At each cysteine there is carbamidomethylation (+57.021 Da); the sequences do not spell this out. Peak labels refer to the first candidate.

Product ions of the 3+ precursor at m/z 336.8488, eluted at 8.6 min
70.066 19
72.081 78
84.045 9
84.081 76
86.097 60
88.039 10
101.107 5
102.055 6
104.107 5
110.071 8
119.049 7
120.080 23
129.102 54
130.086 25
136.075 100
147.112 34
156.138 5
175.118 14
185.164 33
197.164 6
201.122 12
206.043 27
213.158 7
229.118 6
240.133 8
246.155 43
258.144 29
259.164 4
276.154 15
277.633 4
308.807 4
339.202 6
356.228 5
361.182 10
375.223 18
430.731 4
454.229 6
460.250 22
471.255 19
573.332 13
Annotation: 136.075: imm Y, 72.081: imm V, 84.081: imm K-NH3, 86.097: imm L/I, 129.102: y1-H2O, 147.112: y1, 258.144: y2-H2O, 130.086: y1-NH3, 471.255: b4, 375.223: y3, 276.154: y2, 201.122: internal VE-CO, 88.039: imm D, 84.045: imm E-H2O, 454.229: b4-NH3, 339.202: b3-NH3, 229.118: internal VE, 102.055: imm E, 101.107: a1, 356.228: b3
Match: KINDYVEK - 99%
Modifications: none
Calculated monoisotopic mass: 1007.5288 Da
Mass error: -4.1 ppm
Bond coverage: 5 of 7
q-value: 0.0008
Protein: Alpha-1-antiproteinase (SERPINA1, P34955)
Organism: Bos taurus
Observed mass: 1007.525 Da

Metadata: Biological source: Mus musculus. Recorded for this sample: genotype: wild type; treatment: anti-MCCA antibody pull-down. The digestion used trypsin. Fragmentation was carried out by HCD, with Q Exactive as the instrument.